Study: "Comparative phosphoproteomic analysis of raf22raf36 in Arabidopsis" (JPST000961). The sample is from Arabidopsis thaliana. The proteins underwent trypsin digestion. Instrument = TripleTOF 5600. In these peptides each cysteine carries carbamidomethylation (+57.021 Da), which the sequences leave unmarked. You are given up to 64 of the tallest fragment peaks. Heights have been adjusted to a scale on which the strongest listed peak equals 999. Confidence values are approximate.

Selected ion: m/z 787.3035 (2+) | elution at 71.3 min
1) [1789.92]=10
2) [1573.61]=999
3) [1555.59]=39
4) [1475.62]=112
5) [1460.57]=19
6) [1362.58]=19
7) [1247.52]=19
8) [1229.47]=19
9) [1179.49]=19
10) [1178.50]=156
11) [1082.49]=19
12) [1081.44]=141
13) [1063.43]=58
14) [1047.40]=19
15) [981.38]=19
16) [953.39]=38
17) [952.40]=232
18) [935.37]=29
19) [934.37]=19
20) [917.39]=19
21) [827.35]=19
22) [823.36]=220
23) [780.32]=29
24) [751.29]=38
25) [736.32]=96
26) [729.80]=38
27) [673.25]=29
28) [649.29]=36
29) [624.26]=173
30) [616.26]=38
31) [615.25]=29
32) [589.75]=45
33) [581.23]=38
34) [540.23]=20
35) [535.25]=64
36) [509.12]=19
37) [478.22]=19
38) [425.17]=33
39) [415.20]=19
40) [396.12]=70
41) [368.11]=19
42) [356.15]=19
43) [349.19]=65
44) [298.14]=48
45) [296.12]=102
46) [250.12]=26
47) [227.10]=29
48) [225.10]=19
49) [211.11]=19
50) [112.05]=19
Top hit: LDS[Phospho]PEESSNGESSR
How sure: 99%
Modifications: phosphorylation on S3
Chemical formula: C57H93N18O32P
Calculated mass: 1572.5941 Da
Error: -1.0 ppm
Intensity explained: 76%
Neutral mass: 1572.592 Da
Residues whose order the peaks leave open: L1-D2, S12-R14
Assigned peaks: 211.11 -> b2-H2O, 227.10 -> internal PE, 298.14 -> b3-H3PO4, 349.19 -> y3, 368.11 -> a3, 396.12 -> b3, 478.22 -> y4, 535.25 -> y5, 581.23 -> y11-NH3 2+, 589.75 -> y11 2+, 624.26 -> y12-H3PO4 2+, 649.29 -> y6, 673.25 -> y12 2+, 736.32 -> y7, 823.36 -> y8, 827.35 -> b8-H3PO4, 935.37 -> y9-NH3, 952.40 -> y9, 1063.43 -> y10-H2O, 1081.44 -> y10, 1178.50 -> y11, 1247.52 -> y12-H3PO4, 1573.61 -> prec